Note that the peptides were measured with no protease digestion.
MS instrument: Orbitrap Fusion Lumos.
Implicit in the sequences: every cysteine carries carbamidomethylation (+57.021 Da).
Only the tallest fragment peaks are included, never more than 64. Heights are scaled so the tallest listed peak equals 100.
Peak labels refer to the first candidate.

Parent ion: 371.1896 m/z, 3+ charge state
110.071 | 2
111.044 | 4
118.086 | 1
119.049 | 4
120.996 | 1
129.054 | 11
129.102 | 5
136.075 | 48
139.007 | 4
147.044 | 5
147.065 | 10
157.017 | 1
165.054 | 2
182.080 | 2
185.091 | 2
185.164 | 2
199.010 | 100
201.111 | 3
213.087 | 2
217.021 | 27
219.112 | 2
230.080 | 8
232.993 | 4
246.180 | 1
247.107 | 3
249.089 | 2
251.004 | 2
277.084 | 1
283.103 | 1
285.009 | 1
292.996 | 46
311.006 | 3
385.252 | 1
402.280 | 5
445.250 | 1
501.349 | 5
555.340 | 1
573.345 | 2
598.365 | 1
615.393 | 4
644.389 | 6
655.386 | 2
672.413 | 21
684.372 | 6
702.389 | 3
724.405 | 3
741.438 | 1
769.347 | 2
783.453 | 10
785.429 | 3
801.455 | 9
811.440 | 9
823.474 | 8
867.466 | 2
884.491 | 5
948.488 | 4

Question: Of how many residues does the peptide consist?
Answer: 9 residues in total.

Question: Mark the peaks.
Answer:
y1 118.086
y2 246.180
y3 402.280
y4 501.349
y5 615.393
y6 672.413
y7 801.455
y8 948.488
y3-NH3 385.252
y5-NH3 598.365
y6-NH3 655.386
y8-CH4SO 884.491
b2-CH4SO 247.107
Y immonium 136.075

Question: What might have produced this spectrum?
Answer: YM(ox)EGNVRKV
Assignment confidence: 99%

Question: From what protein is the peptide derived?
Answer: Aminopeptidase N (ANPEP, P15144, Homo sapiens), residues 198 to 206.

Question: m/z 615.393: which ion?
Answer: The annotation at m/z 615.393 is y5, which stands for the last 5 residues (NVRKV), charge 1+.

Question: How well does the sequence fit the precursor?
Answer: The m/z should be 371.1903 in theory, so the error is -2.0 ppm.